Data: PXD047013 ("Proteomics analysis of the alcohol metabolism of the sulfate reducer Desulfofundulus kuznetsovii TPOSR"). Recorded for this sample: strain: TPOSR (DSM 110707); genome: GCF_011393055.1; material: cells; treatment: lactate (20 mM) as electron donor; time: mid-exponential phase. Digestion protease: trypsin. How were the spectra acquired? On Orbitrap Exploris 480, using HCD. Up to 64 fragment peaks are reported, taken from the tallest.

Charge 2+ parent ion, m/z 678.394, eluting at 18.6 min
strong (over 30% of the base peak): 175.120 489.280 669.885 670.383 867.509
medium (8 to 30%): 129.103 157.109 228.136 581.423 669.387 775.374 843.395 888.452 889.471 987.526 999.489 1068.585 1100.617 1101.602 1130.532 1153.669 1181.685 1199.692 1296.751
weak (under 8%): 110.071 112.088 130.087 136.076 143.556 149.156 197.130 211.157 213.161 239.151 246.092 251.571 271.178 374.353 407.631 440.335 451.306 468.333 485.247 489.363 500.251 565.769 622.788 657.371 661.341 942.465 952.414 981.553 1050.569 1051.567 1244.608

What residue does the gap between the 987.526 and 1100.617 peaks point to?
The spacing of 113.091 matches leucine or isoleucine (L/I), whose residue mass is 113.084.

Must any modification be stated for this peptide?
Nope.

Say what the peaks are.
y1 +R (175.120), y5 (489.280), y9 (775.374), y10 +I (888.452), y11 +V (987.526), y12 +L (1100.617), y13 +V (1199.692), b4 (468.333), b9 (867.509), b11 +GG (981.553), b12 +S (1068.585), y1-18 (157.109), y2-17 (271.178), b2-17 (239.151), b4-17 (451.306), b12-18 (1050.569), b12-17 (1051.567), a4 (440.335), p-18(2+) (669.387), p-17(2+) (669.885), int. VL (213.161), int. IGG (228.136), imm. R-17 (112.088), p-17(2+)+i (670.383)

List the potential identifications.
RVLVIGGGDGGSIR - 99%

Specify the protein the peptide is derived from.
Polyamine aminopropyltransferase (speE, A0A6N7IQI9, Desulfofundulus thermobenzoicus), residues 78 to 91 (not unique: other genes encoding it, 1).

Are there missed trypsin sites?
Yes: after R1 (1 in all).

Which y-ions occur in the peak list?
y1, y5, y9, y10, y11, y12 and y13.

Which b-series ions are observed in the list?
b4, b9, b11 and b12.